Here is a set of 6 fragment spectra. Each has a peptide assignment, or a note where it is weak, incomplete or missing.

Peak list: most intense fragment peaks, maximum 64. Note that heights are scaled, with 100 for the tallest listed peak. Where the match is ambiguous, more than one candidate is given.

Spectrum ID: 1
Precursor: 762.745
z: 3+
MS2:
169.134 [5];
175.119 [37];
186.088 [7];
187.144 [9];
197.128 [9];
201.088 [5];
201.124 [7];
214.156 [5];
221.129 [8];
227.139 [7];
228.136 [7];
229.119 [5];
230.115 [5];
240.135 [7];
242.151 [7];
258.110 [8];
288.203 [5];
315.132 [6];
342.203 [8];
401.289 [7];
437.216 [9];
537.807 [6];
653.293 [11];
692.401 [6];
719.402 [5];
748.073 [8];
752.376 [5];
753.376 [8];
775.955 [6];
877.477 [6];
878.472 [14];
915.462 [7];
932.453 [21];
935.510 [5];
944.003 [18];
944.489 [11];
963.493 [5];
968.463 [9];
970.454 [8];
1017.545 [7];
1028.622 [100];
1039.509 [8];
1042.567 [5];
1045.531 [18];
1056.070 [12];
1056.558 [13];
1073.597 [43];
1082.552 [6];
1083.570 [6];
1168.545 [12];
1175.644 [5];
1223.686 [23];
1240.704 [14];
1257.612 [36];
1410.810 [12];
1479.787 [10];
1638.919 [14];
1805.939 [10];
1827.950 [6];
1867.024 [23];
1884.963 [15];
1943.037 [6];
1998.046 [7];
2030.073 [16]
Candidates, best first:
- FDREVDIGIPDATGRLEILR at M+1, probability 99%
Fragment assignments:
175.119	y1
201.124	internal-EV-28
229.119	internal-EV
230.115	internal-ATG
288.203	y2
401.289	y3
878.472	b16^2
932.453	b8
1017.545	a9
1028.622	y9
1045.531	b9
1056.070	b19^2
1223.686	y11-17
1240.704	y11
1257.612	b11
1410.810	y13
1638.919	y15
1867.024	y17
1884.963	b17
1998.046	b18

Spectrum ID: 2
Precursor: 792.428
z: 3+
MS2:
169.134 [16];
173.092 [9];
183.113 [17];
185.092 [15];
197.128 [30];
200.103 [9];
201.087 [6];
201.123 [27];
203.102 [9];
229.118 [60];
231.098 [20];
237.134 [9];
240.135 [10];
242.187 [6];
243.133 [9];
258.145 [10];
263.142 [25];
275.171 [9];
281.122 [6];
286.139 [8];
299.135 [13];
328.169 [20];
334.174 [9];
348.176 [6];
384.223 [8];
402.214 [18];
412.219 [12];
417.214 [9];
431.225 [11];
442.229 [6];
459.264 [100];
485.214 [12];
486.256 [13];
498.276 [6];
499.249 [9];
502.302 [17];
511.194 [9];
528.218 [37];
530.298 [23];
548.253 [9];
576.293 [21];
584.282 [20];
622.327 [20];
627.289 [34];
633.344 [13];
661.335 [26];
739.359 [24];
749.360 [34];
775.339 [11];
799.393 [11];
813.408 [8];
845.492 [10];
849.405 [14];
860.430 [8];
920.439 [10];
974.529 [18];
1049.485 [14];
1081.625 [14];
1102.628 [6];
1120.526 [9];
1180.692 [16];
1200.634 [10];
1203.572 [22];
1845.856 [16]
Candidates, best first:
- VETGVLKPGTVVTFSPSNITTEV, probability 90%
Fragment assignments:
201.123	a2
229.118	b2
348.176	y3
486.256	b5
860.430	y8
1081.625	b11
1180.692	b12

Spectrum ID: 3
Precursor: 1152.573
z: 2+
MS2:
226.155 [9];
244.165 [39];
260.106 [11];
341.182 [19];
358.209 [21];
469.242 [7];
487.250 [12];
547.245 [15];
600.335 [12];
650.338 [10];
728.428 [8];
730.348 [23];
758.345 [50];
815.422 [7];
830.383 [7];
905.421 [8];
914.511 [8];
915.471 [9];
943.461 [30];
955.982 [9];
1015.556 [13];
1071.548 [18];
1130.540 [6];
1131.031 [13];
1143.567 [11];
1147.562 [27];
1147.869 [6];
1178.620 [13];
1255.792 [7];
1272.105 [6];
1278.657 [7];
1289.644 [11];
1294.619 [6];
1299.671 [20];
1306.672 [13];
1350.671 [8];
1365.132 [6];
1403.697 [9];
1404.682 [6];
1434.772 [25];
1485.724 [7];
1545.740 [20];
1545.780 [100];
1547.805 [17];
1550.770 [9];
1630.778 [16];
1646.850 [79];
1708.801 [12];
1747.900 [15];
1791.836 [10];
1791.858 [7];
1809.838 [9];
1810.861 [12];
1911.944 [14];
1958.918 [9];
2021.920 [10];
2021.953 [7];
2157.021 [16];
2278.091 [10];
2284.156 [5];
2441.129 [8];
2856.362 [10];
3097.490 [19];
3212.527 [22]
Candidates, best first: no confident match

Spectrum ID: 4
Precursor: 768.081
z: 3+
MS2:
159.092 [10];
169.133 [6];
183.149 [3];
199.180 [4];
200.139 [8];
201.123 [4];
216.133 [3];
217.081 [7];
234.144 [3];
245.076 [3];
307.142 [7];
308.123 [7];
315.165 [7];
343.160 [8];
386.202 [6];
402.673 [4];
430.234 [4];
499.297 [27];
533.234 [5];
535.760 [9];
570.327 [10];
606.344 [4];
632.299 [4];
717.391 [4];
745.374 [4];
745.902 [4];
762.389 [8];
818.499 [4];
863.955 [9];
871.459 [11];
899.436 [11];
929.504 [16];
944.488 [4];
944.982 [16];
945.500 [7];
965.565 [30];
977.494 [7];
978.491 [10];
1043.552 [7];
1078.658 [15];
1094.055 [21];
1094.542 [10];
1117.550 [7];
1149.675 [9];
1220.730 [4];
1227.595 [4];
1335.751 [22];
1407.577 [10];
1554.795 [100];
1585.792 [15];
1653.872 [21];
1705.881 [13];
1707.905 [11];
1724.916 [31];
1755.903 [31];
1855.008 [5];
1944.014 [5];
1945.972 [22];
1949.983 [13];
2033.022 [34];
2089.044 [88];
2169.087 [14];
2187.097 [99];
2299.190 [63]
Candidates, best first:
- SKLDKLESAIVFAHNDLLC(cam)K at M+1, probability 65%
- another sequence or form, probability 35%
Fragment assignments:
216.133	b2
307.142	y2
762.389	y6
899.436	y7
929.504	y16^2
978.491	y17-17^2
1043.552	y18^2
1117.550	y9
1653.872	b15

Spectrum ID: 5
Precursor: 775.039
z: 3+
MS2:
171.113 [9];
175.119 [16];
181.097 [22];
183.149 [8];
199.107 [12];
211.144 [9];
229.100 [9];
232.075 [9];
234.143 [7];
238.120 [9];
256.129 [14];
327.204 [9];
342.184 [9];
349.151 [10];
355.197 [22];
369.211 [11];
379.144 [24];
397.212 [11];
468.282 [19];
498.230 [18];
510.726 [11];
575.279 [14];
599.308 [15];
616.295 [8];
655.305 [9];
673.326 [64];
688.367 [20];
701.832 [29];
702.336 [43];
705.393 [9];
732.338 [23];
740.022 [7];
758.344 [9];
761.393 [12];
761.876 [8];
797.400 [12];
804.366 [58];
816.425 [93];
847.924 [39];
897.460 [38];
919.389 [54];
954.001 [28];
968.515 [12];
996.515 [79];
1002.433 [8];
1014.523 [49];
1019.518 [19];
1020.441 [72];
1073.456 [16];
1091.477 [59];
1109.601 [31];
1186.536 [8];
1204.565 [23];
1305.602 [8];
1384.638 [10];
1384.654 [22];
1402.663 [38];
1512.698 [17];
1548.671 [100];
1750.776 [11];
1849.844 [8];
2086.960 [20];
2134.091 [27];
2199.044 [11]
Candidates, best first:
- IPSAVGYQPTLATDM(cam)GTMQER, probability 20%
- IPSAVGYQPTLATDMGTM(cam)QER, probability 10%
- another sequence or form, probability 70%
Fragment assignments, assuming the first:
175.119	y1
183.149	a2
211.144	b2
238.120	internal-PSA-18
256.129	internal-PSA
349.151	internal-GYQ
355.197	internal-PSAV
369.211	b4
468.282	b5
575.279	internal-PSAVGY
599.308	internal-PTLATD
688.367	b7
816.425	b8
996.515	b10-18
1014.523	b10
1109.601	b11-18

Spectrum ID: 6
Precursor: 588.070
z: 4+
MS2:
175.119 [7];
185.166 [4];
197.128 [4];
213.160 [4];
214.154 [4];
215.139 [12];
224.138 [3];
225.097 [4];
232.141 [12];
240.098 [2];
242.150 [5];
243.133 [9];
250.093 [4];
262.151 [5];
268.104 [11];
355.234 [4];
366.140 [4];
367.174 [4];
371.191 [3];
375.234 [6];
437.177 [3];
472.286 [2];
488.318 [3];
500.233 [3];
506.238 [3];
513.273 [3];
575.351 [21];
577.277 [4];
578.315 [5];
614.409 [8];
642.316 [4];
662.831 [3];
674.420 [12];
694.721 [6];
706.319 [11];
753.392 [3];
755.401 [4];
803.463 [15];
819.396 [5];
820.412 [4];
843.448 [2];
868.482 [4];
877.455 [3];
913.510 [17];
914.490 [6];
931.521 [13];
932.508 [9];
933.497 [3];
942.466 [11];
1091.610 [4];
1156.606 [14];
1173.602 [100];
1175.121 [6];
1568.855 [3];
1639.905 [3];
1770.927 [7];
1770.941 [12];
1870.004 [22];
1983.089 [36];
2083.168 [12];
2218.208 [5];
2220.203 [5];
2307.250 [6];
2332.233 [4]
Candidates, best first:
- (carb)-SHVIVMAATNRPNSVDVALRR, probability 35%
- another sequence or form, probability 65%
Fragment assignments:
175.119	y1
250.093	b2-18
268.104	b2
367.174	b3
614.409	y5
694.721	y19^3
877.455	y16-17^2
1568.855	y14
1639.905	y15
1770.941	y16
1870.004	y17
1983.089	y18

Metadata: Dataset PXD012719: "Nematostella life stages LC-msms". Derived from Nematostella vectensis. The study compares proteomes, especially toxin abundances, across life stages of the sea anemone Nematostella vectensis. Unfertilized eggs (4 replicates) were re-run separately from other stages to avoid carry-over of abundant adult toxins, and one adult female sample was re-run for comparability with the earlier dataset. Proteolysis was carried out with trypsin. MS instrument: Q Exactive. Where isotope peaks gave a fragment's charge, it was converted to its singly charged m/z.